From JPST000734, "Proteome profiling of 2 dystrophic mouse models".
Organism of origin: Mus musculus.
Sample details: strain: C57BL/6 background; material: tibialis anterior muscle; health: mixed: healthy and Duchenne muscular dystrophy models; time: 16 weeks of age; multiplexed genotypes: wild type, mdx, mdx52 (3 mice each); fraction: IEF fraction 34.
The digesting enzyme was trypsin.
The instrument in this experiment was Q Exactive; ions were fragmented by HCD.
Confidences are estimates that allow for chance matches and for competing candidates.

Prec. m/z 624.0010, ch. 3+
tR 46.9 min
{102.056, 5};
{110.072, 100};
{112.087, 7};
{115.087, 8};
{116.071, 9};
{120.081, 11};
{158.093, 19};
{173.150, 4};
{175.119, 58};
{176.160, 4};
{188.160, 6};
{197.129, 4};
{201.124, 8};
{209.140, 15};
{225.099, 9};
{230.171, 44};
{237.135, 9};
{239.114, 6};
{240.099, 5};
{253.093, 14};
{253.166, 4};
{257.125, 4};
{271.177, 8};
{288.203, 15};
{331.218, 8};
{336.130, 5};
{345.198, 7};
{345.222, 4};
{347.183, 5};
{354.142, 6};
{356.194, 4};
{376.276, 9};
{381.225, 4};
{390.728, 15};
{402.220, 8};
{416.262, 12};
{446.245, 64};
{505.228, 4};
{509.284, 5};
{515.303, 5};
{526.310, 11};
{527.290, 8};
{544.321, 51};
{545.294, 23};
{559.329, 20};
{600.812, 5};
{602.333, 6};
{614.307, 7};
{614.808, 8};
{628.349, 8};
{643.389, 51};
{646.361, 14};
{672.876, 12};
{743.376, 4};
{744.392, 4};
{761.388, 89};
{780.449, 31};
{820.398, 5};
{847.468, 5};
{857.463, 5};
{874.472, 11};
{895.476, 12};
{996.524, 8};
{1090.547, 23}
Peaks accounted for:
- 175.119: y1
- 288.203: y2
- 416.262: y3
- 544.321: y4
- 643.389: y5
- 780.449: y6
- 390.728: y6(2+)
- 895.476: y7
- 996.524: y8
- 331.218: b1
- 446.245: b2
- 559.329: b3
- 646.361: b4
- 761.388: b5
- 874.472: b6
- 1090.547: b8
- 614.307: b9(2+)
- 158.093: y1-NH3
- 271.177: y2-NH3
- 526.310: y4-H2O
- 527.290: y4-NH3
- 628.349: b4-H2O
- 743.376: b5-H2O
- 201.124: int(LS)
- 209.140: int(HV-CO)
- 225.099: int(DH-CO)
- 237.135: int(HV)
- 253.093: int(DH)
- 257.125: int(QQ)
- 336.130: int(TDH-H2O)
- 354.142: int(TDH)
- 356.194: int(VQQ)
- 110.072: immonium H
- 112.087: immonium R-NH3
- 230.171: tag ion
- 614.808: b9(2+) M+1
What it could be:
1. [+229.1629]-TDLSDLTDHVQQLR [99%]
Chemical formula: C76[13C]4H133N22[15N]O28
Precursor mass error: +0.9 ppm
Share of listed intensity explained: 81%
Backbone bonds with an ion: 13 of 13
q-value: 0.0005
Protein match: C-type lectin domain family 10 member A (Clec10a, P49300)
Protein positions: 137-150
Neutral mass: 1868.981 Da